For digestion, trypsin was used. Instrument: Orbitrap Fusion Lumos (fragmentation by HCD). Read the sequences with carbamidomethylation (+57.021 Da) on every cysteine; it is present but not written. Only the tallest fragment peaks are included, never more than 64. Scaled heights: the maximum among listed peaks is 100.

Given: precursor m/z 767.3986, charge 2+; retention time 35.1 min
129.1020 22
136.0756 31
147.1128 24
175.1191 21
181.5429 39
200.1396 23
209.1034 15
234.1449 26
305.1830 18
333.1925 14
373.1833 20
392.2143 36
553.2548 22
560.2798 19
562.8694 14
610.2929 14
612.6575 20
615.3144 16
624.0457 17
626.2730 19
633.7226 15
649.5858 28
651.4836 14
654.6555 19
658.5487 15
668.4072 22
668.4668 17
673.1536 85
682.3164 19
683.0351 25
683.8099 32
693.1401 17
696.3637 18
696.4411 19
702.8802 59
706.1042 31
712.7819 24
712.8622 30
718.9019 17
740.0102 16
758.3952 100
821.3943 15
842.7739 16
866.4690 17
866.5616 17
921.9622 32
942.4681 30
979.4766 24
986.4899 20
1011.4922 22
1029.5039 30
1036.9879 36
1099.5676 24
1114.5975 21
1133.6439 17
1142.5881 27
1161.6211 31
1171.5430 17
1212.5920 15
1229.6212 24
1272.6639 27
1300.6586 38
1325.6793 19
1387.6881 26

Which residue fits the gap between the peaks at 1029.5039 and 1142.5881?
Taking the difference yields 113.0842, in agreement with leucine or isoleucine (L/I), residue mass 113.0841.

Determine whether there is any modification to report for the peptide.
None.

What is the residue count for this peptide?
A total of 14 residues.

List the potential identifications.
ESRPPDFISISASK
Assignment confidence: 0.99

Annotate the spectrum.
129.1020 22 y1-H2O
136.0756 31 ?
147.1128 24 y1
175.1191 21 ?
181.5429 39 ?
200.1396 23 ?
209.1034 15 ?
234.1449 26 y2
305.1830 18 y3
333.1925 14 ?
373.1833 20 b3
392.2143 36 y4
553.2548 22 ?
560.2798 19 ?
562.8694 14 ?
610.2929 14 ?
612.6575 20 ?
615.3144 16 b11²⁺
624.0457 17 ?
626.2730 19 ?
633.7226 15 ?
649.5858 28 ?
651.4836 14 ?
654.6555 19 ?
658.5487 15 ?
668.4072 22 ?
668.4668 17 ?
673.1536 85 ?
682.3164 19 b6
683.0351 25 ?
683.8099 32 ?
693.1401 17 ?
696.3637 18 ?
696.4411 19 ?
702.8802 59 y13²⁺
706.1042 31 ?
712.7819 24 ?
712.8622 30 ?
718.9019 17 ?
740.0102 16 ?
758.3952 100 precursor-H2O²⁺
821.3943 15 ?
842.7739 16 ?
866.4690 17 ?
866.5616 17 ?
921.9622 32 ?
942.4681 30 b8
979.4766 24 ?
986.4899 20 ?
1011.4922 22 b9-H2O
1029.5039 30 b9
1036.9879 36 ?
1099.5676 24 ?
1114.5975 21 a10
1133.6439 17 ?
1142.5881 27 b10
1161.6211 31 y11
1171.5430 17 ?
1212.5920 15 b11-NH3
1229.6212 24 b11
1272.6639 27 a12
1300.6586 38 b12
1325.6793 19 ?
1387.6881 26 b13

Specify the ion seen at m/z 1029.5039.
It is b9 at m/z 1029.5039: the first 9 residues (ESRPPDFIS), charge 1+.

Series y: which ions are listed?
y1, y2, y3, y4, y11 and y13.